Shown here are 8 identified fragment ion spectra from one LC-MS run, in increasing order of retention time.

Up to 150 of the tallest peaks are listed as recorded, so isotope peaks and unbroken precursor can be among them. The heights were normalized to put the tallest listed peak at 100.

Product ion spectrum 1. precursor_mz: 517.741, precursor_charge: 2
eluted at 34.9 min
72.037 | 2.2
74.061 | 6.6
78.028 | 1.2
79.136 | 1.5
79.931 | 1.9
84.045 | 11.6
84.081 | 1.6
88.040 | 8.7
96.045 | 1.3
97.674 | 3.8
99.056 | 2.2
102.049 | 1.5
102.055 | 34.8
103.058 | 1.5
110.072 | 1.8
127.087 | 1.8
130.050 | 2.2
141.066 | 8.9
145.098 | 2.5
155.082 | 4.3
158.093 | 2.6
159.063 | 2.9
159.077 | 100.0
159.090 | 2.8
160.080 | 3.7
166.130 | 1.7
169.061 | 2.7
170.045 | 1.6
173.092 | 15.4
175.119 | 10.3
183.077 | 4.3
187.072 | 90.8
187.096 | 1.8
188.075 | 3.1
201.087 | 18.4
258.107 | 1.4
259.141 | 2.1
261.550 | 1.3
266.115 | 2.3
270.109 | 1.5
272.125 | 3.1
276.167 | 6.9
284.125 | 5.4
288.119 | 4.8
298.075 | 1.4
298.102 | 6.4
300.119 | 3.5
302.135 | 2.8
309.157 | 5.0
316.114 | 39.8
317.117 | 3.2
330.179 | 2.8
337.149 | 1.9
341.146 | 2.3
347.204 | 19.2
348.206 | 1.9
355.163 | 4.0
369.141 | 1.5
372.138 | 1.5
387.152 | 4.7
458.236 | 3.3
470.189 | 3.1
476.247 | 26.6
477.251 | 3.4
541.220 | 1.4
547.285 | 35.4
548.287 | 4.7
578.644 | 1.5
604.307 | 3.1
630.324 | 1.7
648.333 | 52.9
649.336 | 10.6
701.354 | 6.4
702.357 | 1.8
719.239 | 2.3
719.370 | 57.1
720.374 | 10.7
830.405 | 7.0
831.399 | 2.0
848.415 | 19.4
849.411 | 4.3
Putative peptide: DAEATAEATR [0.99]
Modified residues: none
Molecular formula: C40H67N13O19
Explained intensity: 90%
Peak identities: 74.061 [imm T] | 84.045 [imm E-H2O] | 88.040 [a1] | 102.055 [imm E] | 103.058 [imm E isotope] | 145.098 [internal-AT-CO] | 155.082 [internal-AT-H2O] | 158.093 [y1-NH3] | 159.077 [a2] | 160.080 [a2 isotope] | 169.061 [b2-H2O] | 173.092 [internal-AT] | 175.119 [y1] | 183.077 [internal-AE-H2O] | 187.072 [b2] | 188.075 [b2 isotope] | 201.087 [internal-AE] | 259.141 [y2-NH3] | 272.125 [internal-AEA] | 276.167 [y2] | 284.125 [internal-EAT-H2O] | 288.119 [a3] | 298.102 [b3-H2O] | 302.135 [internal-EAT] | 316.114 [b3] | 317.117 [b3 isotope] | 330.179 [y3-NH3] | 347.204 [y3] | 348.206 [y3 isotope] | 369.141 [b4-H2O] | 387.152 [b4] | 458.236 [y4-H2O] | 470.189 [b5-H2O] | 476.247 [y4] | 477.251 [y4 isotope] | 547.285 [y5] | 548.287 [y5 isotope] | 630.324 [y6-H2O] | 648.333 [y6] | 649.336 [y6 isotope] | 701.354 [y7-H2O] | 702.357 [y7-H2O isotope] | 719.370 [y7] | 720.374 [y7 isotope] | 830.405 [y8-H2O] | 848.415 [y8] | 849.411 [y8 isotope]

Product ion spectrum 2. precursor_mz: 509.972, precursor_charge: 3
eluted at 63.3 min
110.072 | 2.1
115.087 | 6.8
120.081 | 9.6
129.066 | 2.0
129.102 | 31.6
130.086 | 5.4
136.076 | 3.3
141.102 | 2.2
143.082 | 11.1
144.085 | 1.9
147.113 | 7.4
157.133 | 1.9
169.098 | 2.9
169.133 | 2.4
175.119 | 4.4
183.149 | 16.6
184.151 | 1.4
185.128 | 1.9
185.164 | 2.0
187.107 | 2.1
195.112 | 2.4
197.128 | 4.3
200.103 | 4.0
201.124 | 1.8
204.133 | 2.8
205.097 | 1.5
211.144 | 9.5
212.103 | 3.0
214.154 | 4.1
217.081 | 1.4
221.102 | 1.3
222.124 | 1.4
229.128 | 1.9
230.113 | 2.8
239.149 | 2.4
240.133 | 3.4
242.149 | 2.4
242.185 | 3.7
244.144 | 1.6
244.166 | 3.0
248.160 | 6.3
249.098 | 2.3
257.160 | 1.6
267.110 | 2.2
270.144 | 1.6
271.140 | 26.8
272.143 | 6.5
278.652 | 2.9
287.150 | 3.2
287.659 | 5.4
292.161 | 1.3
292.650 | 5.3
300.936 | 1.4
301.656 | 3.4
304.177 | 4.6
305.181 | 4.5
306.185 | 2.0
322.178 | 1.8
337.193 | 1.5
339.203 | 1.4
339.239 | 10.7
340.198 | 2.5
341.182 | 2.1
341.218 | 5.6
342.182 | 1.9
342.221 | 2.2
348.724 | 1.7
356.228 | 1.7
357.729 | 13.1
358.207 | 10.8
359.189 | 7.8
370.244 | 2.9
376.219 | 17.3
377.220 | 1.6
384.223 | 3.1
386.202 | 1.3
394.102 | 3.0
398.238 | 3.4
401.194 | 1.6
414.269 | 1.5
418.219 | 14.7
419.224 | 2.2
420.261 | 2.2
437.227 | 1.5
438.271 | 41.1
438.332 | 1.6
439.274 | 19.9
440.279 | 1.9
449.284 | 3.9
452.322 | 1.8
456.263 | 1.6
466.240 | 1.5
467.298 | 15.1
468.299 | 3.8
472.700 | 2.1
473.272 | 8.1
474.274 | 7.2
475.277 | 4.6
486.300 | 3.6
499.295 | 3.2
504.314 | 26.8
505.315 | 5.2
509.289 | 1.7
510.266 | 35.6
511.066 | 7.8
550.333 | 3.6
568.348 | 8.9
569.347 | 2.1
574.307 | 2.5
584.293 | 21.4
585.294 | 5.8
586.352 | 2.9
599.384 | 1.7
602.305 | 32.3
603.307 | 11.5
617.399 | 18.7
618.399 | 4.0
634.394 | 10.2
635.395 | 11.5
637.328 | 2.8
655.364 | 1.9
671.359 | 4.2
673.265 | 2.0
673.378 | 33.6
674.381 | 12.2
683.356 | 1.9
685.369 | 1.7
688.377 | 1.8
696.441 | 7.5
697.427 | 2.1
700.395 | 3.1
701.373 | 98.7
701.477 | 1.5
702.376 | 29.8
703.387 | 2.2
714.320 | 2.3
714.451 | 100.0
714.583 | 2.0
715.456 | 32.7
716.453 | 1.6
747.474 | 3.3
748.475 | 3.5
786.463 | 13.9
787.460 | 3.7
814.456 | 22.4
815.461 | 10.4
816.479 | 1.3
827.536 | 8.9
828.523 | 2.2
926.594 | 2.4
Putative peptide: FRNPSVLPLKQTK [0.99]
Modified residues: none
Molecular formula: C70H118N20O18
Explained intensity: 66%
Peak identities: 120.081 [imm F] | 129.102 [y1-H2O] | 130.086 [y1-NH3] | 147.113 [y1] | 169.098 [internal-SV-H2O] | 183.149 [internal-LP-CO] | 184.151 [internal-LP-CO isotope] | 187.107 [internal-SV] | 211.144 [internal-LP] | 212.103 [internal-NP] | 230.113 [internal-QT] | 242.185 [internal-LK] | 248.160 [y2] | 257.160 [internal-KQ] | 287.150 [b2-NH3] | 292.650 [b5-H2O^2+] | 301.656 [b5^2+] | 304.177 [b2] | 339.239 [internal-PLK] | 348.724 [y6-H2O^2+] | 357.729 [y6^2+] | 358.207 [y3-H2O] | 359.189 [y3-NH3] | 370.244 [internal-LKQ] | 376.219 [y3] | 377.220 [y3 isotope] | 401.194 [b3-NH3] | 414.269 [y7^2+] | 418.219 [b3] | 419.224 [b3 isotope] | 452.322 [internal-LPLK] | 456.263 [b8^2+] | 467.298 [internal-PLKQ] | 468.299 [internal-PLKQ isotope] | 486.300 [y4-H2O] | 504.314 [y4] | 505.315 [y4 isotope] | 568.348 [internal-PLKQT] | 569.347 [internal-PLKQT isotope] | 574.307 [a5] | 584.293 [b5-H2O] | 585.294 [b5-H2O isotope] | 599.384 [y5-H2O] | 602.305 [b5] | 603.307 [b5 isotope] | 617.399 [y5] | 618.399 [y5 isotope] | 673.378 [a6] | 674.381 [a6 isotope] | 683.356 [b6-H2O] | 696.441 [y6-H2O] | 697.427 [y6-NH3] | 701.373 [b6] | 702.376 [b6 isotope] | 714.451 [y6] | 715.456 [y6 isotope] | 716.453 [y6 2nd isotope] | 786.463 [a7] | 787.460 [a7 isotope] | 814.456 [b7] | 815.461 [b7 isotope] | 827.536 [y7]

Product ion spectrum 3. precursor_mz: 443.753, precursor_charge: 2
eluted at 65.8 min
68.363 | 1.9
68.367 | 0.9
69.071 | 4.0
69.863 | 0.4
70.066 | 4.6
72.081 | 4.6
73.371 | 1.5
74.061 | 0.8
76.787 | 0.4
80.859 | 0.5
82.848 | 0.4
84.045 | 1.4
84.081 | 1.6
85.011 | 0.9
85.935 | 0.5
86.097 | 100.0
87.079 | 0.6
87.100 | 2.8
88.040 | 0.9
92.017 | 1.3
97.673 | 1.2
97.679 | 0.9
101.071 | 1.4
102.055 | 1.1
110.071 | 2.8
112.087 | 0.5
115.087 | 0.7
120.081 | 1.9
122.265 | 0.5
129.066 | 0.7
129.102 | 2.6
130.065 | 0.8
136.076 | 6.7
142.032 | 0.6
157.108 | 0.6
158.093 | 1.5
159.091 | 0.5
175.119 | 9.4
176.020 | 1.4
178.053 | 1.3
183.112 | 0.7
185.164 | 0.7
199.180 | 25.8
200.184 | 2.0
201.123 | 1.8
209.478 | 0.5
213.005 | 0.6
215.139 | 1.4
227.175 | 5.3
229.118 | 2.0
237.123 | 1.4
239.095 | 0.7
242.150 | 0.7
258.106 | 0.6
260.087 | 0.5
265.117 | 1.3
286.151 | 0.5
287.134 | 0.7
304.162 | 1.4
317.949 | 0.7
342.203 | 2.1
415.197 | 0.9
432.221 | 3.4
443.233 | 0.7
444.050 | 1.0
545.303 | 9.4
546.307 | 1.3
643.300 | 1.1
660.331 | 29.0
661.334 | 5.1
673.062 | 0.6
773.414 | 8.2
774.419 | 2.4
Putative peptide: ILDLQER [0.99]
Modified residues: none
Molecular formula: C38H67N11O13
Explained intensity: 79%
Peak identities: 84.045 [imm E-H2O] | 86.097 [imm L/I] | 87.100 [imm L/I isotope] | 88.040 [imm D] | 101.071 [imm Q] | 102.055 [imm E] | 112.087 [imm R-NH3] | 157.108 [y1-H2O] | 158.093 [y1-NH3] | 175.119 [y1] | 199.180 [a2] | 200.184 [a2 isotope] | 201.123 [internal-LD-CO] | 227.175 [b2] | 229.118 [internal-LD] | 242.150 [internal-LQ] | 258.106 [internal-QE] | 286.151 [y2-H2O] | 287.134 [y2-NH3] | 304.162 [y2] | 342.203 [b3] | 415.197 [y3-NH3] | 432.221 [y3] | 545.303 [y4] | 546.307 [y4 isotope] | 643.300 [y5-NH3] | 660.331 [y5] | 661.334 [y5 isotope] | 773.414 [y6] | 774.419 [y6 isotope]

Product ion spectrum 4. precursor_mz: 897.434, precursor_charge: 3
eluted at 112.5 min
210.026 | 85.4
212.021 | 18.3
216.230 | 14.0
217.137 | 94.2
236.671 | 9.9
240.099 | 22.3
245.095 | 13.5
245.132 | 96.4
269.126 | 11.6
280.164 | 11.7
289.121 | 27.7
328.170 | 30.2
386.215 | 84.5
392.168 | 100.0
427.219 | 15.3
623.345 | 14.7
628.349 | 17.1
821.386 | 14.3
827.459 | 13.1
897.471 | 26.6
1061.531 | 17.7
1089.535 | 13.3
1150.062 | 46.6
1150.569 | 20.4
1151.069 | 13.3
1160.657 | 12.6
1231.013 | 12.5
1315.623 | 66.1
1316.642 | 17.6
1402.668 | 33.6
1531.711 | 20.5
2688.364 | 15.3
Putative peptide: MIM[+15.9949]PSLETLQQSPEMMAQNKPGGR [0.90]
Modified residues: oxidation on M3
Molecular formula: C111H188N32O37S4
Explained intensity: 67%
Peak identities: 217.137 [a2] | 245.095 [internal-M[+15.9949]P] | 245.132 [b2] | 328.170 [b3-CH4SO] | 386.215 [y4] | 392.168 [b3] | 427.219 [internal-PSLE] | 628.349 [y6] | 821.386 [y15-NH3^2+] | 827.459 [y8] | 1089.535 [y10] | 1150.062 [y21^2+] | 1150.569 [y21^2+ isotope] | 1151.069 [y21^2+ 2nd isotope] | 1315.623 [y12] | 1402.668 [y13]

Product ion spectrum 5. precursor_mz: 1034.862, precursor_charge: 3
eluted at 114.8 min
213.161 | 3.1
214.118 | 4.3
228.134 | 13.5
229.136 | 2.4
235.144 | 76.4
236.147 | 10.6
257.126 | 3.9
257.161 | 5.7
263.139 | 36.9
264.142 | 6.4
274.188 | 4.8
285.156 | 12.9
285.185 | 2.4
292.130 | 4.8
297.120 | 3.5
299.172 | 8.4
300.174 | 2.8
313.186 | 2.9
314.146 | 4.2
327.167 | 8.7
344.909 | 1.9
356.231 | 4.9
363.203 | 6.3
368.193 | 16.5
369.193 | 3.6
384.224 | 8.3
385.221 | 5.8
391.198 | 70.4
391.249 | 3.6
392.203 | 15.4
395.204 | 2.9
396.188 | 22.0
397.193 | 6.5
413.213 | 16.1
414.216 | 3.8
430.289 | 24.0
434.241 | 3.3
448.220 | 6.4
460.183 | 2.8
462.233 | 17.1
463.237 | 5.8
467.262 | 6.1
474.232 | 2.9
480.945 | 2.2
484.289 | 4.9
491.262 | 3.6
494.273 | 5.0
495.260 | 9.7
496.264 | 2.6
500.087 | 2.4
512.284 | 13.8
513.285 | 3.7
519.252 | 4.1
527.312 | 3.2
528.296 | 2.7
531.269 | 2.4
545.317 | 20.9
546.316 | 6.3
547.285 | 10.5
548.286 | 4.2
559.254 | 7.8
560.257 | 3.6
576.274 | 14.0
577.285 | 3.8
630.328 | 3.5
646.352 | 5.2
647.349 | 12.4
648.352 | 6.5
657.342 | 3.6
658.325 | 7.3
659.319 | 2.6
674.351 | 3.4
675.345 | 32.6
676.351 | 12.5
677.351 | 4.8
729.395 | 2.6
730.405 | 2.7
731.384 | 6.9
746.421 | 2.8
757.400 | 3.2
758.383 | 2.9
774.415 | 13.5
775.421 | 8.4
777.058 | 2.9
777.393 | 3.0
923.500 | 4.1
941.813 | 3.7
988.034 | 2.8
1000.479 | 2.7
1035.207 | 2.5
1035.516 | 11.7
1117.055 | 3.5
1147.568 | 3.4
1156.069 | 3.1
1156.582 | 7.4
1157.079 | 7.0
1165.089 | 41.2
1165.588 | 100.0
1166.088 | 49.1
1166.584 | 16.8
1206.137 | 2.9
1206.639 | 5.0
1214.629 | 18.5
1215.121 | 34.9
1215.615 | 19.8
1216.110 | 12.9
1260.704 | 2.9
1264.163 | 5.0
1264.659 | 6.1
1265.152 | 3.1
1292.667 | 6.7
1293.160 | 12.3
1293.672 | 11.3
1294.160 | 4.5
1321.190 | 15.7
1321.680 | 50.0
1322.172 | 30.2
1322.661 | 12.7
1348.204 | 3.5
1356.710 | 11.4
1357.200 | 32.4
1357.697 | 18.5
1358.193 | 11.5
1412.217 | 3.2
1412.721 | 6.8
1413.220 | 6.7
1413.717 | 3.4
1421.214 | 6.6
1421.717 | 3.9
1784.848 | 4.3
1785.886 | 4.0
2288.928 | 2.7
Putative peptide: YVQAGGVVPEEEAAKAGVSISSIEADDRVR [0.90]
Modified residues: none
Molecular formula: C132H216N38O48
Explained intensity: 68%
Peak identities: 214.118 [internal-GGV] | 228.134 [internal-VQ] | 229.136 [internal-VQ isotope] | 235.144 [a2] | 236.147 [a2 isotope] | 257.126 [internal-QAG] | 257.161 [y2-NH3] | 263.139 [b2] | 264.142 [b2 isotope] | 274.188 [y2] | 285.156 [internal-AGGV] | 299.172 [internal-VQA] | 300.174 [internal-VQA isotope] | 313.186 [internal-GGVV] | 314.146 [internal-QAGG] | 356.231 [internal-KAGV] | 363.203 [a3] | 391.198 [b3] | 392.203 [b3 isotope] | 430.289 [y3] | 434.241 [a4] | 462.233 [b4] | 463.237 [b4 isotope] | 491.262 [a5] | 519.252 [b5] | 527.312 [y4-H2O] | 528.296 [y4-NH3] | 545.317 [y4] | 546.316 [y4 isotope] | 548.286 [a6] | 559.254 [b6-NH3] | 560.257 [b6-NH3 isotope] | 576.274 [b6] | 647.349 [a7] | 648.352 [a7 isotope] | 657.342 [b7-H2O] | 658.325 [b7-NH3] | 674.351 [y12^2+] | 675.345 [b7] | 676.351 [b7 isotope] | 677.351 [b7 2nd isotope] | 731.384 [y6] | 746.421 [a8] | 757.400 [b8-NH3] | 774.415 [b8] | 775.421 [b8 isotope] | 1147.568 [y10] | 1156.069 [y22-H2O^2+] | 1156.582 [y22-NH3^2+] | 1157.079 [y22-NH3^2+ isotope] | 1165.089 [y22^2+] | 1165.588 [y22^2+ isotope] | 1166.088 [y22^2+ 2nd isotope] | 1166.584 [y22^2+ 3rd isotope] | 1214.629 [y23^2+] | 1215.121 [y23^2+ isotope] | 1215.615 [y23^2+ 2nd isotope] | 1216.110 [y23^2+ 3rd isotope] | 1264.163 [y24^2+] | 1264.659 [y24^2+ isotope] | 1265.152 [y24^2+ 2nd isotope] | 1292.667 [y25^2+] | 1293.160 [y25^2+ isotope] | 1293.672 [y25^2+ 2nd isotope] | 1321.190 [y26^2+] | 1348.204 [y27-NH3^2+] | 1356.710 [y27^2+] | 1412.217 [y28-NH3^2+] | 1412.721 [y28-NH3^2+ isotope] | 1413.220 [y28-NH3^2+ 2nd isotope] | 1413.717 [y28-NH3^2+ 3rd isotope]

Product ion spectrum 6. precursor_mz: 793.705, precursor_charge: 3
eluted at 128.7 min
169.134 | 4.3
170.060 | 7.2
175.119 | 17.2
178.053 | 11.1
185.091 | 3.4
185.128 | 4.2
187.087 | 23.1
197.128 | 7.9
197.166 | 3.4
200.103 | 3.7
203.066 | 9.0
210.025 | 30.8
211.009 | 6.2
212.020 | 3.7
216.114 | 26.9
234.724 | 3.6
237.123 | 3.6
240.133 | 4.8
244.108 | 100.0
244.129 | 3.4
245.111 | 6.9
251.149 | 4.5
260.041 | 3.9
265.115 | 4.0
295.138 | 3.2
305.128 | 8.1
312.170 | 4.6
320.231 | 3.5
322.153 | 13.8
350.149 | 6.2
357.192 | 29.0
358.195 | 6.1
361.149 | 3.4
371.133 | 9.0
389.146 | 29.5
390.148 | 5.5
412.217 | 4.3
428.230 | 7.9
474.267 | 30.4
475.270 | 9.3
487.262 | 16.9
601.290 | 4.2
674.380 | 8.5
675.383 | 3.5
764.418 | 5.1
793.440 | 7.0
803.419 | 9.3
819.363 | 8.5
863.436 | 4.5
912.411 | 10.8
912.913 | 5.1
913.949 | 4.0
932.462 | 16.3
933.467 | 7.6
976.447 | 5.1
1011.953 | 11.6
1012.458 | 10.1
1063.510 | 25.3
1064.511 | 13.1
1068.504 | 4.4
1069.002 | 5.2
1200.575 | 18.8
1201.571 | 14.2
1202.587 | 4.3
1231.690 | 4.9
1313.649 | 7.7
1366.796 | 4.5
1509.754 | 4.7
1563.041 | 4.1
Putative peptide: GWLAQWYEDESRYAHPASGR [0.90]
Modified residues: none
Molecular formula: C107H147N31O32
Explained intensity: 38%
Peak identities: 175.119 [y1] | 216.114 [a2] | 244.108 [b2] | 245.111 [b2 isotope] | 357.192 [b3] | 358.195 [b3 isotope] | 428.230 [b4] | 487.262 [y5] | 819.363 [y14^2+] | 912.411 [y15^2+] | 912.913 [y15^2+ isotope] | 976.447 [y16^2+] | 1011.953 [y17^2+] | 1012.458 [y17^2+ isotope] | 1068.504 [y18^2+] | 1069.002 [y18^2+ isotope]
Further peaks fit a co-eluting peptide: SDWYTGASPVLHMEESIPTTR/3 at m/z 793.04, with 203.066 [b2] | 389.146 [b3] | 474.267 [y4] | 674.380 [y6] | 932.462 [y8] | 1063.510 [y9] | 1200.575 [y10] | 1313.649 [y11]

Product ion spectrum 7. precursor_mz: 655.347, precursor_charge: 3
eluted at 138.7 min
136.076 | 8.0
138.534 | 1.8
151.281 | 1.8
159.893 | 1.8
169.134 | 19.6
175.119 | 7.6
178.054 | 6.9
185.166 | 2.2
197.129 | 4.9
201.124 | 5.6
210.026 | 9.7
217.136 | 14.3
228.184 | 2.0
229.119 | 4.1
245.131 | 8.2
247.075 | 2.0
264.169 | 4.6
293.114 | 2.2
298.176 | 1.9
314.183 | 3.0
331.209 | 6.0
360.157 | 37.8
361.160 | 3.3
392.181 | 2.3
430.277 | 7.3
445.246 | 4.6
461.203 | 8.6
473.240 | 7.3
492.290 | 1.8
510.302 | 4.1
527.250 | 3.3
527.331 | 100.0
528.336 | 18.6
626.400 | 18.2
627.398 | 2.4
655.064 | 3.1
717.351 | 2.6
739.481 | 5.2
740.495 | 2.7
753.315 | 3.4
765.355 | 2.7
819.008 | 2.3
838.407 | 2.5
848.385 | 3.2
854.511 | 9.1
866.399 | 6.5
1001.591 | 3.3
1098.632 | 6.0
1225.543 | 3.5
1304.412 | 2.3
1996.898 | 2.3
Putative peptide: LMDLYETPFDIVPVGVR [0.99]
Modified residues: none
Molecular formula: C91H142N20O26S
Explained intensity: 87%
Peak identities: 136.076 [imm Y] | 169.134 [internal-VP-CO] | 175.119 [y1] | 197.129 [internal-VP] | 201.124 [internal-DL-CO] | 217.136 [a2] | 229.119 [internal-DL] | 245.131 [b2] | 247.075 [internal-MD] | 264.169 [y5^2+] | 293.114 [internal-YE] | 314.183 [y3-NH3] | 331.209 [y3] | 360.157 [b3] | 361.160 [b3 isotope] | 392.181 [internal-DLY] | 430.277 [y4] | 445.246 [a4] | 461.203 [internal-TPFD] | 473.240 [b4] | 492.290 [y9-H2O^2+] | 510.302 [y5-NH3] | 527.331 [y5] | 528.336 [y5 isotope] | 626.400 [y6] | 627.398 [y6 isotope] | 739.481 [y7] | 765.355 [b6] | 838.407 [a7] | 848.385 [b7-H2O] | 854.511 [y8] | 866.399 [b7] | 1001.591 [y9] | 1098.632 [y10] | 1225.543 [b10]

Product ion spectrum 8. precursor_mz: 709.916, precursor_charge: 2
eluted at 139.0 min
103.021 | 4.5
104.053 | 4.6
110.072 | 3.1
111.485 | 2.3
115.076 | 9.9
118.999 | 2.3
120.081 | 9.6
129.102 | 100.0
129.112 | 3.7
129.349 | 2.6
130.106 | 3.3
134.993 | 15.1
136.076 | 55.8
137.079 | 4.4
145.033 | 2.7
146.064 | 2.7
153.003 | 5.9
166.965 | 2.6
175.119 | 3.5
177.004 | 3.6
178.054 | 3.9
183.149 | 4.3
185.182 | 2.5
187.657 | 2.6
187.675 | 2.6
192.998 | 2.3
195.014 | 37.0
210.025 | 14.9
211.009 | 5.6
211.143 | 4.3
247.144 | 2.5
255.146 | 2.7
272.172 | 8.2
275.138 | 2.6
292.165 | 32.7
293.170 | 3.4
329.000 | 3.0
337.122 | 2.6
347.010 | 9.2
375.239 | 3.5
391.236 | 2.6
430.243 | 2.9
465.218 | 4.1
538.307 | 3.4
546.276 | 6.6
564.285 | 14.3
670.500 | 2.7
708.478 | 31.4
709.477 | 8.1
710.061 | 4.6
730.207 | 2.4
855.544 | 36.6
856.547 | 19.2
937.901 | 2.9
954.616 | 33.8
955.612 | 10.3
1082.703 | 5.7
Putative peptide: [+42.0106]-MYKVFPLLIPR [0.99]
Modified residues: acetylation on the N-terminus
Molecular formula: C70H111N15O14S
Explained intensity: 40%
Peak identities: 104.053 [imm M] | 120.081 [imm F] | 129.112 [imm R] | 136.076 [imm Y] | 137.079 [imm Y isotope] | 146.064 [a1] | 175.119 [y1] | 255.146 [y2-NH3] | 272.172 [y2] | 337.122 [b2] | 375.239 [internal-KVF] | 391.236 [internal-YKV] | 465.218 [b3] | 546.276 [b4-H2O] | 564.285 [b4] | 855.544 [y7] | 856.547 [y7 isotope] | 954.616 [y8] | 955.612 [y8 isotope] | 1082.703 [y9]

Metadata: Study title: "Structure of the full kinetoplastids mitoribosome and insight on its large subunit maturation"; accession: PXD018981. Organisms in this study: Leishmania tarentolae and Trypanosoma cruzi cruzi. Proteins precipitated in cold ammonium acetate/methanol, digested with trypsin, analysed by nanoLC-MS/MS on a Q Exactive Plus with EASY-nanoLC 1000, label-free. The protein sample was treated with trypsin for digestion. The peptide ions were fragmented by HCD.